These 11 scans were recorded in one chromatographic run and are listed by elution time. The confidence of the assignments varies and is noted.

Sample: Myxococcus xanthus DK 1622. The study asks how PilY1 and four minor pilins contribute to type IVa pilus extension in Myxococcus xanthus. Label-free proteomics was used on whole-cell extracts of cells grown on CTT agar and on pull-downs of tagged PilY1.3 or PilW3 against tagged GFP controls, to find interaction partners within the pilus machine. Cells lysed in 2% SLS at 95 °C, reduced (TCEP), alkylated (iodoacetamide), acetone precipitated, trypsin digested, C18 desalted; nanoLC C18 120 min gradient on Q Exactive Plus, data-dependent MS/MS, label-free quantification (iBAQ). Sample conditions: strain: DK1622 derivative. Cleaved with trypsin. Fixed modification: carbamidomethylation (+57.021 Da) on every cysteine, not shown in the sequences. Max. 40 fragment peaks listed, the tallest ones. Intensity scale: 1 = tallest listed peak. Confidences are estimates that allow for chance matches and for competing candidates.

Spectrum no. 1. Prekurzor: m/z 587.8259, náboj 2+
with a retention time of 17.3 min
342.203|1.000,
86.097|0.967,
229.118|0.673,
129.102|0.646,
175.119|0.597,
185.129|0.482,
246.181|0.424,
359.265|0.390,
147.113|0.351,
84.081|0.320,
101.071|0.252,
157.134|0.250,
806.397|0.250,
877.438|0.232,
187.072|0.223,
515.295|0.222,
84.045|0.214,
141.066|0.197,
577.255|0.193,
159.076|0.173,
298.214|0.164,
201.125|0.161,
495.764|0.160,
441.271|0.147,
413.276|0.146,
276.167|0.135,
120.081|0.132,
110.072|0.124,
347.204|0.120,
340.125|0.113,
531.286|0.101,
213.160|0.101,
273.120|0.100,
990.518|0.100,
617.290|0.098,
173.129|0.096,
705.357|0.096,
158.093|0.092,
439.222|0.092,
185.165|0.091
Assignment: LALATKDDTAR
Est. probability: 99%
Modified residues: none
Chemical formula: C49H87N15O18
Bonds covered: 8 of 10
From protein: TIGR02265 family protein (MXAN_7352, Q1CVW3)
Position in protein: 16-26
Species: Myxococcus xanthus
Interpreted peaks: K-NH3 immonium 84.081; L/I immonium 86.097; a2 157.134; y1-NH3 158.093; y1 175.119; b2 185.129; b3 298.214; y3 347.204; y8²⁺ 439.222; y9²⁺ 495.764; y10²⁺ 531.286; y5 577.255; y6 705.357; y7 806.397; y8 877.438; y9 990.518

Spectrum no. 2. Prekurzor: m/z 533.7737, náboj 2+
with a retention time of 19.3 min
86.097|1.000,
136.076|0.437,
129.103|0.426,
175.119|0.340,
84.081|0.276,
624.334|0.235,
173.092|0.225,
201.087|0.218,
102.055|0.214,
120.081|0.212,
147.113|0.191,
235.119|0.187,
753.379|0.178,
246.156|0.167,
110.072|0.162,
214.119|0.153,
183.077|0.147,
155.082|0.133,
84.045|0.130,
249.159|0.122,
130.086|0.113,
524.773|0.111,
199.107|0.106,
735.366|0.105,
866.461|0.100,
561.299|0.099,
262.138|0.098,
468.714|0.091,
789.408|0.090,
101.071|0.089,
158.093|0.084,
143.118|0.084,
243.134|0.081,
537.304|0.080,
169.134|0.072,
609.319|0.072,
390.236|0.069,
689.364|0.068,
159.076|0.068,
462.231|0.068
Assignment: EALESFKDK
Est. probability: 99%
Modified residues: none
Chemical formula: C47H75N11O17
Bonds covered: 7 of 8
From protein: Uncharacterized protein (MXAN_5512, Q1D118)
Position in protein: 55-63
Species: Myxococcus xanthus
Interpreted peaks: E-H2O immonium 84.045; K-NH3 immonium 84.081; L/I immonium 86.097; a1 102.055; F immonium 120.081; y1-H2O 129.103; y1-NH3 130.086; y1 147.113; a2 173.092; b2-H2O 183.077; b2 201.087; int(LE) 243.134; y2 262.138; y3 390.236; prec-H2O²⁺ 524.773; y4 537.304; y5 624.334; y6-H2O 735.366; y6 753.379; y7 866.461

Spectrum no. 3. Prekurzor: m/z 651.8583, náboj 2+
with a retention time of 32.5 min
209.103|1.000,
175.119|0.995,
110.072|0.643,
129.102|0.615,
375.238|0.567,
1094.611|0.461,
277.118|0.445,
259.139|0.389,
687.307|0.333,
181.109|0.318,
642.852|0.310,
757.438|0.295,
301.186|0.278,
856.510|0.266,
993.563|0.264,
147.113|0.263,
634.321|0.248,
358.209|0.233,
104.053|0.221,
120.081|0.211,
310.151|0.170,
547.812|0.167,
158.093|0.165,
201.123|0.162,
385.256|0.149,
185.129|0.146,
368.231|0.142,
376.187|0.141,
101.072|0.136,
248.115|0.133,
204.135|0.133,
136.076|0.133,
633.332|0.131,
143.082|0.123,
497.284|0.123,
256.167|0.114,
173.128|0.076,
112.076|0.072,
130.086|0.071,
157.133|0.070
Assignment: HATHVCVLPLR
Est. probability: 99%
Modified residues: only the fixed ones
Chemical formula: C57H95N19O14S
Bonds covered: 6 of 10
From protein: Sigma-54 dependent transcriptional regulator (MXAN_5680, Q1D0K5)
Position in protein: 233-243
Species: Myxococcus xanthus
Interpreted peaks: H immonium 110.072; y1-NH3 158.093; y1 175.119; a2 181.109; b2 209.103; b3 310.151; y3-NH3 368.231; y3 385.256; y8²⁺ 497.284; y9²⁺ 547.812; prec-H2O²⁺ 642.852; y6 757.438; y7 856.510; y8 993.563; y9 1094.611

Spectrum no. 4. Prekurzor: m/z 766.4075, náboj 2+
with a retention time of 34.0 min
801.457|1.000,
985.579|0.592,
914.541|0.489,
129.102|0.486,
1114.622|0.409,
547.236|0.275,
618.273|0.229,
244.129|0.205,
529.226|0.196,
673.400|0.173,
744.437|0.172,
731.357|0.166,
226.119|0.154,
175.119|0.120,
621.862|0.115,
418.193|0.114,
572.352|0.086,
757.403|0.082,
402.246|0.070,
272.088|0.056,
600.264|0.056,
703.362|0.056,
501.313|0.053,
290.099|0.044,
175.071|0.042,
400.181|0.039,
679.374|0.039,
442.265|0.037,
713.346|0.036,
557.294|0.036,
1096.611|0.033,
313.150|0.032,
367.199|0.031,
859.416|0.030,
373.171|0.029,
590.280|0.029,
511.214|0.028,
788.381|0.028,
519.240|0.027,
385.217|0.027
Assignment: SSDKEALGATAVNIR
Est. probability: 99%
Modified residues: none
Chemical formula: C63H110N20O24
Bonds covered: 12 of 14
From protein: Large ribosomal subunit protein uL6 (rplF, Q1D760)
Position in protein: 144-158
Species: Myxococcus xanthus
Interpreted peaks: b2 175.071; y1 175.119; int(DK) 244.129; b3-H2O 272.088; b3 290.099; int(DKE) 373.171; y3-NH3 385.217; b4-H2O 400.181; y3 402.246; b4 418.193; int(KEAL) 442.265; y4 501.313; a5 519.240; b5-H2O 529.226; b5 547.236; y5 572.352; a6 590.280; b6-H2O 600.264; b6 618.273; y12²⁺ 621.862; y6 673.400; y13²⁺ 679.374; a7 703.362; b7-H2O 713.346; b7 731.357; y7 744.437; prec-H2O²⁺ 757.403; b8 788.381; y8 801.457; b9 859.416; y9 914.541; y10 985.579; y11-H2O 1096.611; y11 1114.622

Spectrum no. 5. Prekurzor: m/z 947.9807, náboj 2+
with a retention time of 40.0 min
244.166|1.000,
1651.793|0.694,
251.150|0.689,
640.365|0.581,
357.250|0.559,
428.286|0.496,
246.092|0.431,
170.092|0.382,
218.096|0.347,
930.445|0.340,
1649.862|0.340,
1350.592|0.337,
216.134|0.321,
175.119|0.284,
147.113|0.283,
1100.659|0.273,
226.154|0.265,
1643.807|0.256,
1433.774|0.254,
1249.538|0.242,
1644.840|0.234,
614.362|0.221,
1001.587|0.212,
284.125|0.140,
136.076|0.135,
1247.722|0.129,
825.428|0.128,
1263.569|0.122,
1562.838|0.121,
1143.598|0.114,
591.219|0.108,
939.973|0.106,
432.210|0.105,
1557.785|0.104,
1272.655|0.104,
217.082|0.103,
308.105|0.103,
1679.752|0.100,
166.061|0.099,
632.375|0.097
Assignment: NMSEGEFVNVRPYKPK
Est. probability: 99%
Modified residues: none
Chemical formula: C84H131N23O25S
Bonds covered: 9 of 15
From protein: Hydrolase, CocE/NonD family (MXAN_3810, Q1D5T1)
Position in protein: 123-138
Species: Myxococcus xanthus
Interpreted peaks: Y immonium 136.076; y1 147.113; int(SE) 217.082; a2 218.096; y2-H2O 226.154; y2 244.166; b2 246.092; y5 632.375; y14²⁺ 825.428; y8 1001.587; y9 1100.659; y10 1247.722; b11 1263.569; y12 1433.774; y13 1562.838; y14 1649.862; b14 1651.793

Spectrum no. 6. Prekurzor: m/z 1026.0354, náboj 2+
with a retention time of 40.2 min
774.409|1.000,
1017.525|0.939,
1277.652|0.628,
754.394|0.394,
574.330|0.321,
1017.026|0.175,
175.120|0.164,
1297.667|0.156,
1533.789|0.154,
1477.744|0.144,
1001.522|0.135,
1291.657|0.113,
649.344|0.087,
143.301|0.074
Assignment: RAQGVAGNPPITDAELQSAR
Est. probability: 60%
Interpreted peaks: y1 175.120; y5 574.330; y12²⁺ 649.344; b8 754.394; y7 774.409; prec-H2O²⁺ 1017.026; prec-NH3²⁺ 1017.525; b13 1277.652; y12 1297.667; b15 1477.744

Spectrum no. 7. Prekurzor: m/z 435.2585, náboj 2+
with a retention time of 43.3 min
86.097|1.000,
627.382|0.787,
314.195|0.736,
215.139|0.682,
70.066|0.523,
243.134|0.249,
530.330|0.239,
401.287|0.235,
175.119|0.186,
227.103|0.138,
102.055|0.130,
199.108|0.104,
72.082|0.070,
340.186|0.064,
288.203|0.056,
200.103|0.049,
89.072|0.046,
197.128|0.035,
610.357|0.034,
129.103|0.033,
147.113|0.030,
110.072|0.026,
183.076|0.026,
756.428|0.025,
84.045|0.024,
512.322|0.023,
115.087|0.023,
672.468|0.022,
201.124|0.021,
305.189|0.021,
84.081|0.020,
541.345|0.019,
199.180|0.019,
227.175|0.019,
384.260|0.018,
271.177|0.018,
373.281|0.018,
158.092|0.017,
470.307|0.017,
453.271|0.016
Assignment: LEPELLR
Est. probability: 99%
Modified residues: none
Chemical formula: C39H68N10O12
Bonds covered: 6 of 6
From protein: Oxidoreductase, aldo/keto reductase family (MXAN_6482, Q1CYB9)
Position in protein: 302-308
Species: Myxococcus xanthus
Interpreted peaks: P immonium 70.066; E-H2O immonium 84.045; L/I immonium 86.097; E immonium 102.055; y1-NH3 158.092; y1 175.119; int(EP-CO) 199.108; int(LL-CO) 199.180; a2 215.139; int(EP) 227.103; int(LL) 227.175; b2 243.134; y2-NH3 271.177; y2 288.203; y5-H2O²⁺ 305.189; y5²⁺ 314.195; b3 340.186; y3-NH3 384.260; y3 401.287; int(PELL) 453.271; y4-H2O 512.322; y4 530.330; y5-NH3 610.357; y5 627.382; y6 756.428

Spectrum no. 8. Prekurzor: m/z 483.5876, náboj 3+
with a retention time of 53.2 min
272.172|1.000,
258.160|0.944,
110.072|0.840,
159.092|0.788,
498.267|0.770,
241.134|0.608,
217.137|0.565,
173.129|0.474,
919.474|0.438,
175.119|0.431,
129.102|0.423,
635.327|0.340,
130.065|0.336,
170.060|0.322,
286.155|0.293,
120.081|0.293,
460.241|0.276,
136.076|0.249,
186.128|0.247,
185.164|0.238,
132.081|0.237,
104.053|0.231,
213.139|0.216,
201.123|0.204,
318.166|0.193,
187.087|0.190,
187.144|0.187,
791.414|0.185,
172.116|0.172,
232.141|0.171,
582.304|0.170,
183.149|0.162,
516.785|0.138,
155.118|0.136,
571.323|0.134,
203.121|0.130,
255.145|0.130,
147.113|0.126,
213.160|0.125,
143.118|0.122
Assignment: WVMLGAGVHPEPR
Est. probability: 99%
Modified residues: none
Chemical formula: C66H101N19O16S
Bonds covered: 8 of 12
From protein: R3H domain-containing protein (MXAN_7508, Q1CVG2)
Position in protein: 120-132
Species: Myxococcus xanthus
Interpreted peaks: M immonium 104.053; H immonium 110.072; W immonium 159.092; y1 175.119; y2-NH3 255.145; a2 258.160; y2 272.172; b2 286.155; y5²⁺ 318.166; y9²⁺ 460.241; y4 498.267; y10²⁺ 516.785; y11²⁺ 582.304; y5 635.327; y7 791.414; y9 919.474

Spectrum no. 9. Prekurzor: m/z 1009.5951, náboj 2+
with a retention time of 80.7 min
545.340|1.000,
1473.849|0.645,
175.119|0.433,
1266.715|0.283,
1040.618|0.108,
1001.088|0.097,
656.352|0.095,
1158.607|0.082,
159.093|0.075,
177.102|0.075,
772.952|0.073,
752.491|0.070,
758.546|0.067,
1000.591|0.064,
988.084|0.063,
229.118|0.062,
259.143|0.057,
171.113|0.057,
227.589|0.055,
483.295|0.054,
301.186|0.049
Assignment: LAGGLALRPEPAVLDAVVTR
Est. probability: 90%
Modified residues: none
Chemical formula: C90H156N26O26
Bonds covered: 6 of 19
From protein: histidine kinase (MXAN_7027, Q1CWT3)
Position in protein: 335-354
Species: Myxococcus xanthus
Interpreted peaks: int(GL) 171.113; y1 175.119; int(LD) 229.118; y2-NH3 259.143; b6 483.295; y5 545.340; b8 752.491; b16²⁺ 772.952; prec-H2O²⁺ 1000.591; prec-NH3²⁺ 1001.088; y10 1040.618; y12 1266.715; b15 1473.849

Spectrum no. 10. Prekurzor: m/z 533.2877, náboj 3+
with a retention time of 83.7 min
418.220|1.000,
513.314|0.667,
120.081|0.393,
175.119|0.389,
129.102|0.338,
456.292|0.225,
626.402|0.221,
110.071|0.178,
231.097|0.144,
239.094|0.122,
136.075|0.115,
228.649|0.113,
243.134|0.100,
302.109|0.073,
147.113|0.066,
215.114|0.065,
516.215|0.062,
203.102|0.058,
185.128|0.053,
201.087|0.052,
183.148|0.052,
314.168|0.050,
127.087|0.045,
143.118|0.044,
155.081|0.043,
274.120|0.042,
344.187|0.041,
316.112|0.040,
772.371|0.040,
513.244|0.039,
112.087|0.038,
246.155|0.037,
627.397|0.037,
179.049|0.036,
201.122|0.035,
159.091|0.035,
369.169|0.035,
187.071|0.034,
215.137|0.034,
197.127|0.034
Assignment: TELEALDAELGPLAR
Est. probability: 99%
Modified residues: none
Chemical formula: C69H116N18O25
Bonds covered: 8 of 14
From protein: HAD superfamily (Subfamily IG) hydrolase, 5'-nucleotidase (MXAN_7091, Q1CWL9)
Position in protein: 402-416
Species: Myxococcus xanthus
Interpreted peaks: R-NH3 immonium 112.087; y1 175.119; a2 203.102; y4²⁺ 228.649; b2 231.097; y2 246.155; int(LEA) 314.168; int(DAE) 316.112; b3 344.187; y4 456.292; y5 513.314; y6 626.402; b7 772.371

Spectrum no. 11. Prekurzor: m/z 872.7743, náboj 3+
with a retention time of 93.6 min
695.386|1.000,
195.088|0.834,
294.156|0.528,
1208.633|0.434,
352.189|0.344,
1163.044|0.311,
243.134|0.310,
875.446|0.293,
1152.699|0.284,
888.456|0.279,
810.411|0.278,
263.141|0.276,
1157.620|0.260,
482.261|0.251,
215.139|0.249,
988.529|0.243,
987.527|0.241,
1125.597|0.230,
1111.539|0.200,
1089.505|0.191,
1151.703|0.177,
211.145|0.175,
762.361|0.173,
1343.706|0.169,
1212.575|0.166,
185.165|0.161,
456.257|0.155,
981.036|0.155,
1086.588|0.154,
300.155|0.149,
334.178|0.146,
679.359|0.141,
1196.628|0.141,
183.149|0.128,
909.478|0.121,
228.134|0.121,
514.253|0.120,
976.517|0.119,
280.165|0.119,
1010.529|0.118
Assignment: TAMEPPQWGLPSLPTTVDPAAPSPR
Est. probability: 90%
Modified residues: none
Chemical formula: C117H182N30O36S
Bonds covered: 7 of 24
From protein: Patatin-like phospholipase family protein (MXAN_1269, Q1DCU7)
Position in protein: 108-132
Species: Myxococcus xanthus
Interpreted peaks: int(PTT) 300.155; y4 456.257; int(PTTVD) 514.253; int(PPQWGL) 679.359; y7 695.386; y8 810.411; y9 909.478; y10 1010.529; b10 1111.539; y12 1208.633
Another precursor seems to contribute: GHVFSSETDSEVFAHLISEELER (3+, m/z 873.42): b2 195.088; b3 294.156; y6 762.361; y7 875.446; y8 988.529; y9 1125.597; y10 1196.628; y11 1343.706